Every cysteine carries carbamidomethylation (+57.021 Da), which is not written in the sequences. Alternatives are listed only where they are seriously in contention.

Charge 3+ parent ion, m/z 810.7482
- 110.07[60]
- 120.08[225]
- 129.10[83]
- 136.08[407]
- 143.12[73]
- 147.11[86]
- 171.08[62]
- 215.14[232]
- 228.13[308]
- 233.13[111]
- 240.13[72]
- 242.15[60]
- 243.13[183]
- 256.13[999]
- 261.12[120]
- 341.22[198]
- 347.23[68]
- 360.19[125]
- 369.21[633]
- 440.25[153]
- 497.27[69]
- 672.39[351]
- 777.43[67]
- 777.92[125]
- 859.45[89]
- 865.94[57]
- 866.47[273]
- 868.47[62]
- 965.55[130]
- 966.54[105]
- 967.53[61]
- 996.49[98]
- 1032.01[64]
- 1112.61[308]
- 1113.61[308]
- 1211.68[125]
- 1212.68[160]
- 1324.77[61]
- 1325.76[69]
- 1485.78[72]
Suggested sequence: [+27.9949]-NLLAGGFGGMCLVFVGHPLDTVK
P(correct): 0.90
Chemical formula: C110H172N28O30S2
Error: -0.3 ppm
Cleavages seen: 12 of 22
Measured neutral mass: 2429.223 Da
Residues whose order the peaks leave open: N1-L2, G6-C11, G16-H17, P18-D20, T21-V22
Identified fragments:
- 147.11: y1 +K
- 347.23: y3 +TV
- 672.39: y6 +PLD
- 866.47: y8 +GH
- 965.55: y9 +V
- 1112.61: y10 +F
- 1211.68: y11 +V
- 1324.77: y12 +L
- 256.13: b2 +[+27.9949]-NL
- 369.21: b3 +L
- 440.25: b4 +A
- 497.27: b5 +G
- 129.10: y1-H2O
- 228.13: a2
- 341.22: a3
- 242.15: int. LAG
- 110.07: imm(H)
- 120.08: imm(F)
- 1113.61: y10 iso1
- 1212.68: y11 iso1
- 1325.76: y12 iso1

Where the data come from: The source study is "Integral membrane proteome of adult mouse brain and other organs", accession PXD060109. The sample was taken from Mus musculus. Membrane preparations extracted with 100 mM Na2CO3 pH 11, pellets solubilized in ComplexioLyte91, short SDS-PAGE, in-gel tryptic digestion; nanoLC C18 reversed-phase, LTQ Orbitrap XL (also Q Exactive HF-X), label-free quantification. Proteolysis was carried out with trypsin.